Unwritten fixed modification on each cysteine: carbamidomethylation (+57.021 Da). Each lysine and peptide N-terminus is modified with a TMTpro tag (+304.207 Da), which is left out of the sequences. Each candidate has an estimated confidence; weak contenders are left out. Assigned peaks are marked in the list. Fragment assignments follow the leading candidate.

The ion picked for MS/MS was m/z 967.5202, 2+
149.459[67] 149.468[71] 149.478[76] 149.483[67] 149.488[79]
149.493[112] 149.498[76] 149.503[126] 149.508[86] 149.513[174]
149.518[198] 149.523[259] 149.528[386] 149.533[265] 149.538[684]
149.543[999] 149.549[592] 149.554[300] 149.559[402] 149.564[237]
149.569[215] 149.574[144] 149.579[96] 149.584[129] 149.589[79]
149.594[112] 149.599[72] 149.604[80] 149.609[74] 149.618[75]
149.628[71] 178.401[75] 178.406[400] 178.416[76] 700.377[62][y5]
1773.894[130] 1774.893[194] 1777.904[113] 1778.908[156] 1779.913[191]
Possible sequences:
#1 NQSLLASSEWPELR [low]
Measured neutral mass: 1933.026 Da

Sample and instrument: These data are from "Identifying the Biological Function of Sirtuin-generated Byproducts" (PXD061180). The biological material was derived from Homo sapiens. Sample details: strain: HCT116; material: cell lysate; extract: soluble fraction after 48-58 °C heat gradient; multiplexed treatments: water control, O-acetyl-ADP-ribose, ADP-ribose, nicotinamide, NAD, AMP (1 mM each). Protease used: trypsin. Instrument: Orbitrap Fusion Lumos; fragmentation: HCD.